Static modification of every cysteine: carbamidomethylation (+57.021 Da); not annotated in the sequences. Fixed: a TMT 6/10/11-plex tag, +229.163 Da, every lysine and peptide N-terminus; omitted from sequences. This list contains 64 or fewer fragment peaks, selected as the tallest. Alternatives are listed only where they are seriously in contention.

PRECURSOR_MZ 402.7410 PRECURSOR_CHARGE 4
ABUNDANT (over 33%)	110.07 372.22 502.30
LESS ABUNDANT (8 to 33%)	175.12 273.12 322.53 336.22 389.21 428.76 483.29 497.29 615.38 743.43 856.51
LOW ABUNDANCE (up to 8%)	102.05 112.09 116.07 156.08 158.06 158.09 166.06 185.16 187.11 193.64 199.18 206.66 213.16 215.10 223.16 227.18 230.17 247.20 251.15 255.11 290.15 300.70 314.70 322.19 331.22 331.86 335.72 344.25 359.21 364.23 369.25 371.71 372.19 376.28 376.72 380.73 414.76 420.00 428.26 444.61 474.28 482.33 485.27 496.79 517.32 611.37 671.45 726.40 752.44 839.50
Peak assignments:
mz,ion
175.12,y1
290.15,y2
389.21,y3
502.30,y4
615.38,y5
752.44,y6
376.72,y6^2
193.64,b1^2
314.70,b3^2
743.43,b4
372.22,b4^2
856.51,b5
428.76,b5^2
497.29,b6^2
331.86,b6^3
158.09,y1-17
273.12,y2-17
372.19,y3-17
485.27,y4-17
482.33,b2-17
611.37,b3-17
726.40,b4-17
185.16,LV-28 internal
187.11,VD-28 internal
199.18,LL-28 internal
213.16,LV internal
215.10,VD internal
223.16,IH-28 internal
227.18,LL internal
251.15,IH internal
364.23,IHL internal
102.05,immonium E
110.07,immonium H
112.09,immonium R-17
230.17,whole tag
Sequence: RIEDIHLLVDR 0.99
Modifications: only the fixed ones; Elemental formula: C68[13C]4H123N20[15N]O20; Theoretical neutral mass: 1606.9358 Da; Precursor error: -0.5 ppm; Explained intensity: 81%; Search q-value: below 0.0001; Protein's organism: Rattus norvegicus

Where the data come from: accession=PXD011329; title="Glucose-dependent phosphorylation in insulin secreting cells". Taxonomy: Rattus norvegicus. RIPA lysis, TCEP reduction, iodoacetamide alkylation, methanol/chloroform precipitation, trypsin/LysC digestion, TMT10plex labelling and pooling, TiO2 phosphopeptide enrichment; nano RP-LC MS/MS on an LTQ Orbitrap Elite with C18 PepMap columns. Peptides were produced with trypsin as the protease. Acquisition instrument: LTQ Orbitrap Elite.